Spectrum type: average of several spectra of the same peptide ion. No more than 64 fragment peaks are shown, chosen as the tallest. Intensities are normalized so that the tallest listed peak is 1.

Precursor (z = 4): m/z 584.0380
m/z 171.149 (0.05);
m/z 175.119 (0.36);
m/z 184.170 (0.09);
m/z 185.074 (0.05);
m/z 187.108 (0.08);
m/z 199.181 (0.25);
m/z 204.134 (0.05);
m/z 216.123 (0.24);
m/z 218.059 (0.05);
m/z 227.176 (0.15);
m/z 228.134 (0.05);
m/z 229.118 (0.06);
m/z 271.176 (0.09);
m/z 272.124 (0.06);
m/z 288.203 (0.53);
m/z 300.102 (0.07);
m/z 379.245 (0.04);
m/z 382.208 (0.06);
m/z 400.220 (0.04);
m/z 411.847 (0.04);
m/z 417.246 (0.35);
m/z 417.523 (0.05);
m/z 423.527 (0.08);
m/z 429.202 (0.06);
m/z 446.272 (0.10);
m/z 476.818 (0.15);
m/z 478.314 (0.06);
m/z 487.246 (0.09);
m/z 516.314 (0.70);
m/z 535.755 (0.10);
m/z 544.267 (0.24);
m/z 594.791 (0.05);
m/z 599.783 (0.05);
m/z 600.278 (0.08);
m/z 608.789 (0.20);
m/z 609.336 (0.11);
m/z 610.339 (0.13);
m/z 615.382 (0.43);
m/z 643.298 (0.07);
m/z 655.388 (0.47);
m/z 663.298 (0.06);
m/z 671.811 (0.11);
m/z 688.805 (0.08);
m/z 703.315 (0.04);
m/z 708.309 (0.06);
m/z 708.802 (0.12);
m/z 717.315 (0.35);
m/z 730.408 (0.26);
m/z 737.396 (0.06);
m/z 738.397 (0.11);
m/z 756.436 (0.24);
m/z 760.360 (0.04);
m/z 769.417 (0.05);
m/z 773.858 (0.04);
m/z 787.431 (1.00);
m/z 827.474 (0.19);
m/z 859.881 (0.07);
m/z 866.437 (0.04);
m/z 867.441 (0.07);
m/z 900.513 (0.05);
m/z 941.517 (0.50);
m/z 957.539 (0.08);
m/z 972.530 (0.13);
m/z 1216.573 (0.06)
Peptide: KLHVHDENNEC(cam)GIGDVVEIR - 99%
Modified residues: carbamidomethylation on C11
Molecular formula: C97H157N31O34S
Matched intensity: 52%
Bonds covered: 13 of 19
Interpreted peaks:
m/z 171.149 (0.05) <n/a>;
m/z 175.119 (0.36) <y1>;
m/z 184.170 (0.09) <n/a>;
m/z 185.074 (0.05) <n/a>;
m/z 187.108 (0.08) <n/a>;
m/z 199.181 (0.25) <n/a>;
m/z 204.134 (0.05) <n/a>;
m/z 216.123 (0.24) <n/a>;
m/z 218.059 (0.05) <int C(cam)G>;
m/z 227.176 (0.15) <n/a>;
m/z 228.134 (0.05) <int GIG>;
m/z 229.118 (0.06) <int VE>;
m/z 271.176 (0.09) <y2-NH3>;
m/z 272.124 (0.06) <int GDV>;
m/z 288.203 (0.53) <y2>;
m/z 300.102 (0.07) <n/a>;
m/z 379.245 (0.04) <b3>;
m/z 382.208 (0.06) <n/a>;
m/z 400.220 (0.04) <y3-NH3>;
m/z 411.847 (0.04) <n/a>;
m/z 417.246 (0.35) <y3>;
m/z 417.523 (0.05) <n/a>;
m/z 423.527 (0.08) <n/a>;
m/z 429.202 (0.06) <n/a>;
m/z 446.272 (0.10) <n/a>;
m/z 476.818 (0.15) <n/a>;
m/z 478.314 (0.06) <b4>;
m/z 487.246 (0.09) <b8++>;
m/z 516.314 (0.70) <y4>;
m/z 535.755 (0.10) <b9-NH3++>;
m/z 544.267 (0.24) <b9++>;
m/z 594.791 (0.05) <n/a>;
m/z 599.783 (0.05) <b10-H2O++>;
m/z 600.278 (0.08) <b10-NH3++>;
m/z 608.789 (0.20) <b10++>;
m/z 609.336 (0.11) <n/a>;
m/z 610.339 (0.13) <n/a>;
m/z 615.382 (0.43) <n/a>;
m/z 643.298 (0.07) <n/a>;
m/z 655.388 (0.47) <n/a>;
m/z 663.298 (0.06) <n/a>;
m/z 671.811 (0.11) <n/a>;
m/z 688.805 (0.08) <b11++>;
m/z 703.315 (0.04) <n/a>;
m/z 708.309 (0.06) <b12-H2O++>;
m/z 708.802 (0.12) <b12-NH3++>;
m/z 717.315 (0.35) <b12++>;
m/z 730.408 (0.26) <n/a>;
m/z 737.396 (0.06) <n/a>;
m/z 738.397 (0.11) <n/a>;
m/z 756.436 (0.24) <n/a>;
m/z 760.360 (0.04) <n/a>;
m/z 769.417 (0.05) <y7-H2O>;
m/z 773.858 (0.04) <b13++>;
m/z 787.431 (1.00) <y7>;
m/z 827.474 (0.19) <n/a>;
m/z 859.881 (0.07) <b15++>;
m/z 866.437 (0.04) <n/a>;
m/z 867.441 (0.07) <n/a>;
m/z 900.513 (0.05) <y8>;
m/z 941.517 (0.50) <n/a>;
m/z 957.539 (0.08) <y9>;
m/z 972.530 (0.13) <n/a>;
m/z 1216.573 (0.06) <b10>

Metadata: The sample comes from Escherichia coli. Frag. method: HCD.